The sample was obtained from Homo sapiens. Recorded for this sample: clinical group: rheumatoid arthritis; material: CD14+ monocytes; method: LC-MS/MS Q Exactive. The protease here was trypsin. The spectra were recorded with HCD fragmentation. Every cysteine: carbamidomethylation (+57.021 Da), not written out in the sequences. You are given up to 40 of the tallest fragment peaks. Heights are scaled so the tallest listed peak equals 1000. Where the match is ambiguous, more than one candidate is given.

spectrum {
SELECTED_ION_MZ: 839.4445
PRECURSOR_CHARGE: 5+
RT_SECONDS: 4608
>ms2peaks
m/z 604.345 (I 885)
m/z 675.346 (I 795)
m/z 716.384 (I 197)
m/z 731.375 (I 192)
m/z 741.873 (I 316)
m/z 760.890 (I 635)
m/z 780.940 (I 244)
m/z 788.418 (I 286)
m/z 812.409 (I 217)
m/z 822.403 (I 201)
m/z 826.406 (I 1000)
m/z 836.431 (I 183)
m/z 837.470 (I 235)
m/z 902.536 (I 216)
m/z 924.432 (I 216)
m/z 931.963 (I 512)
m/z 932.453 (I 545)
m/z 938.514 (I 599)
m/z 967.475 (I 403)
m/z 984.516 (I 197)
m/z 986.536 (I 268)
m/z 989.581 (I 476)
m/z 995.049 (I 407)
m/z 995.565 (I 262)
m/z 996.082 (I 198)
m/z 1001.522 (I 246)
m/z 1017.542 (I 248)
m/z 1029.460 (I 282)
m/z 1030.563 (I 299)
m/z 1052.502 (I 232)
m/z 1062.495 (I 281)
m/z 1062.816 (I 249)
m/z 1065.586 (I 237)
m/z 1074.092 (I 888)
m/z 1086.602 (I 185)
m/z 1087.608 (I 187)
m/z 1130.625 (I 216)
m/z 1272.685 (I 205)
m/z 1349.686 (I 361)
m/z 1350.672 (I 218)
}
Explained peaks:
604.345 y5
1087.608 y9
780.940 y13^2
837.470 y14^2 +L
938.514 y16^2 +SD
995.049 y17^2 +L
1030.563 y18^2 +A
1074.092 y19^2 +S
716.384 y19^3
1130.625 y20^2 +L
1001.522 y27^3
760.890 b15^2
826.406 b16^2 +M
931.963 b18^2 +PN
967.475 b19^2 +A
1349.686 b38^3
986.536 y17-NH3^2
1065.586 y19-NH3^2
1272.685 b13-H2O
Likeliest peptide: KVADALTNAVAHVDDMPNALSALSDLHAHKLRVDPVNFK, probable
Monoisotopic mass: 4192.1851 Da; Cleavages seen: 14 of 38; Protein match: Hemoglobin subunit alpha (HBA1, P69905); Location: 62-100; Residues whose order the peaks leave open: K1-H12, V13-D15, P17-N18, S24-D25, H27-K30, L31-D34, P35-F38